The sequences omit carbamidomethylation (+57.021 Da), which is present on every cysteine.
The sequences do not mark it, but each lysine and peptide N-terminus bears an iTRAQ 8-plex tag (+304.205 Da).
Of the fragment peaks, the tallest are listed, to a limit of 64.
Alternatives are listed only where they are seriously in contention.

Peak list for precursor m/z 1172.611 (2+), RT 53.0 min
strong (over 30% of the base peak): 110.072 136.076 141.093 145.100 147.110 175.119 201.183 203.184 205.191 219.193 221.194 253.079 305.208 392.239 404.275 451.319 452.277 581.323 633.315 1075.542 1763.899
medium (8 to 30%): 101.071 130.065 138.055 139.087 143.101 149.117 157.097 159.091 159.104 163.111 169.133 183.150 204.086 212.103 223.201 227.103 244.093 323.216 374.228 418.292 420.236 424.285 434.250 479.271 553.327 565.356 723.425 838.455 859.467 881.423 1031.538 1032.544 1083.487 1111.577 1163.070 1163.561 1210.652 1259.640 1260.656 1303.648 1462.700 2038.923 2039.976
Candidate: FEPYSLIDTDETAVNAVR (good)
Modifications: only the fixed ones
Explained intensity: 23%
Bonds covered: 6 of 17
Observed mass: 2343.207 Da
Peaks accounted for: b2 = 581.323, imm(Y) = 136.076, b1 = 452.277, y1 = 175.119, y10 = 1075.542, y16 = 1763.899, y8 = 859.467, a2 = 553.327, a1 = 424.285, y12 = 1303.648

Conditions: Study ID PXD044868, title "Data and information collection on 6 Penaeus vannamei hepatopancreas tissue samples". Biological source: Penaeus vannamei. Conditions of this sample: material: hepatopancreas; treatment: white spot syndrome virus infection; time: 12 h post infection. Digested with trypsin. The mass spectrometer used for acquisition was Q Exactive HF.